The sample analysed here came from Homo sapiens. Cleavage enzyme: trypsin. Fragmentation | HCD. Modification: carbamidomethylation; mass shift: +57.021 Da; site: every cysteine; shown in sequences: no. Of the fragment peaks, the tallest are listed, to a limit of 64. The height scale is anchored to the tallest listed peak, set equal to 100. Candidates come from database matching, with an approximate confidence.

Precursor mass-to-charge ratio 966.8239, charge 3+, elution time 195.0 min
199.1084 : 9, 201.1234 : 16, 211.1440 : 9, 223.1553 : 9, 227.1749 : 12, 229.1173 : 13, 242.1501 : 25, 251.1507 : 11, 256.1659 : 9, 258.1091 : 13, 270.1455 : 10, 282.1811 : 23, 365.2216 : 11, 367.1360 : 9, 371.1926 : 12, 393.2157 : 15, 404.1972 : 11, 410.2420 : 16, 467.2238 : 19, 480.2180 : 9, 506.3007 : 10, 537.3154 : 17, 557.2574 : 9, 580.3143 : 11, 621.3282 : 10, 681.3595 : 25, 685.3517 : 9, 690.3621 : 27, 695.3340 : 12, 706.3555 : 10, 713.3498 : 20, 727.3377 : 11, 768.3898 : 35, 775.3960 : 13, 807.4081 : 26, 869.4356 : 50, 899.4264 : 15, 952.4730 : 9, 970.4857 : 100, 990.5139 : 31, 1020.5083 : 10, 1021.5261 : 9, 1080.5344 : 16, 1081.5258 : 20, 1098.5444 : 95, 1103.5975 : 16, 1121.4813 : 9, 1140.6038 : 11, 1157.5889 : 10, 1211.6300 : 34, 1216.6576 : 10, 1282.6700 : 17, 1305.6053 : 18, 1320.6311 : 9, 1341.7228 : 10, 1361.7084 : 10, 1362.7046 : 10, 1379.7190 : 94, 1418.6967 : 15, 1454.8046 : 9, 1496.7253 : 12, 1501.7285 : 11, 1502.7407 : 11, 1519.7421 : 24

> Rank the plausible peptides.
ALGEAN[Deamidated]GVWKYDLTPAIQTTSTLYER
Reliability: secure, 99%

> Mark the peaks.
199.11 is TP internal, 201.12 is DL-CO internal, 229.12 is DL internal, 242.15 is b3, 258.11 is GEA internal, 270.15 is TPA internal, 282.18 is PAI internal, 371.19 is b4, 410.24 is PAIQ internal, 467.22 is y3, 557.26 is b6, 580.31 is y4, 681.36 is y5, 685.35 is a8, 690.36 is y12 2+, 695.33 is b8-H2O, 713.35 is b8, 768.39 is y6, 869.44 is y7, 899.43 is b9, 952.47 is y8-H2O, 970.49 is y8, 1080.53 is y9-H2O, 1081.53 is y9-NH3, 1098.54 is y9, 1211.63 is y10, 1282.67 is y11, 1305.61 is b12, 1361.71 is y12-H2O, 1362.70 is y12-H2O M+1, 1379.72 is y12, 1418.70 is b13, 1501.73 is b14-H2O, 1502.74 is b14-H2O M+1, 1519.74 is b14